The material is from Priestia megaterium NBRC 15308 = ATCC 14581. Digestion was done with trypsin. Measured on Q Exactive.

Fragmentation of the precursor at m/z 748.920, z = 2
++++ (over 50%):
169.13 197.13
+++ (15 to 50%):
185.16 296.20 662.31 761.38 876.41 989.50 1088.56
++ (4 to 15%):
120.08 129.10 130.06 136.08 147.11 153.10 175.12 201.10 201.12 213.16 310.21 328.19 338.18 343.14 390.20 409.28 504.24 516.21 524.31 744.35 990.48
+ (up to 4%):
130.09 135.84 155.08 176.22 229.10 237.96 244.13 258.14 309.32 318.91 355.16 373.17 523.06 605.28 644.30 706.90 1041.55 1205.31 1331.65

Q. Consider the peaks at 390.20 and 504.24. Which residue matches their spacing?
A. The two peaks differ by 114.04; this matches asparagine (N), residue mass 114.04.

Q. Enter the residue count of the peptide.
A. Residues: 14.

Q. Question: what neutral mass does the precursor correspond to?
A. The neutral mass is 1495.825 Da, from (m/z − 1.00728) × 2.

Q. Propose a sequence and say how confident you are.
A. VLPVVLDVGTNNEK
Confidence: 0.99

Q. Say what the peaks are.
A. 296.20 is PVV internal, 1088.56 is y10+, 761.38 is y7+, 185.16 is a2+, 662.31 is y6+, 876.41 is y8+, 989.50 is y9+, 129.10 is y1-H2O+, 213.16 is b2+, 409.28 is b4+, 310.21 is b3+, 328.19 is VLD internal, 524.31 is PVVLD internal, 744.35 is y7-NH3+, 390.20 is y3+, 147.11 is y1+, 504.24 is y4+, 644.30 is y6-H2O+, 373.17 is y3-NH3+, 130.09 is y1-NH3+, 258.14 is y2-H2O+